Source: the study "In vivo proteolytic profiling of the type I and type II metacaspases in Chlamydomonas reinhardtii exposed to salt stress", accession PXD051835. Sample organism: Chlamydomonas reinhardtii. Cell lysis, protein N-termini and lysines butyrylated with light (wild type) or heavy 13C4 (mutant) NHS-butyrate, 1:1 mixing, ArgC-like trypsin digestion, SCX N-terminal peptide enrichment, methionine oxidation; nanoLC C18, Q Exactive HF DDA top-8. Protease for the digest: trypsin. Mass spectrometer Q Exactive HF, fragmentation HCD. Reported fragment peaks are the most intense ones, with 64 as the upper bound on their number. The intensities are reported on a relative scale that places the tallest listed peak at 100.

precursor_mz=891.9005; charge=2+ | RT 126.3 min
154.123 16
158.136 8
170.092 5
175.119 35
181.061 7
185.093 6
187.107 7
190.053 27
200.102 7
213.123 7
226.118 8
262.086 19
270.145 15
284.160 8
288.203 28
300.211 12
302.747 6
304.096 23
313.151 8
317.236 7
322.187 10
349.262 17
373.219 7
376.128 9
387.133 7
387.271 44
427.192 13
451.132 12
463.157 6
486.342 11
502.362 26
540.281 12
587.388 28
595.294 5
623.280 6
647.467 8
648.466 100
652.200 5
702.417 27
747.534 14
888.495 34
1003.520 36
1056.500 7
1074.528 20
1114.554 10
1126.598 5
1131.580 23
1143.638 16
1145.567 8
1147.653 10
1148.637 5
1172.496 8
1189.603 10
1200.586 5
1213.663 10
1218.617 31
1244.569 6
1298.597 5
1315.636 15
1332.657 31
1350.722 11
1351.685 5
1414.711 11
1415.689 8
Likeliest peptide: (+42.01)-M(+15.99)NM(+15.99)NSQDWDTVVLR
Probability: 99%
Close rivals: -
Modifications: acetylation on the N-terminus, oxidation on M1 and oxidation on M3 | Theoretical neutral mass: 1781.7713 Da | Precursor error: +8.5 ppm | Backbone bonds with an ion: 13 of 13 | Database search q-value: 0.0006 | Species: Chlamydomonas reinhardtii | Neutral mass: 1781.786 Da | Residues the ladder does not order: none
Ion assignments: {"387.271": "y3+", "1003.520": "y8+", "175.119": "y1+", "888.495": "y7+", "1218.617": "y10+", "1332.657": "y11+", "587.388": "y5+", "288.203": "y2+", "702.417": "y6+", "190.053": "b1+", "1131.580": "y9+", "304.096": "b2+", "262.086": "internal NM(+15.99)", "1315.636": "y11-NH3+", "451.132": "b3+", "486.342": "y4+", "1114.554": "y9-NH3+", "376.128": "internal NM(+15.99)N", "1415.689": "y12-CH4SO+", "387.133": "b3-CH4SO+", "463.157": "internal NM(+15.99)NS", "652.200": "b5+"}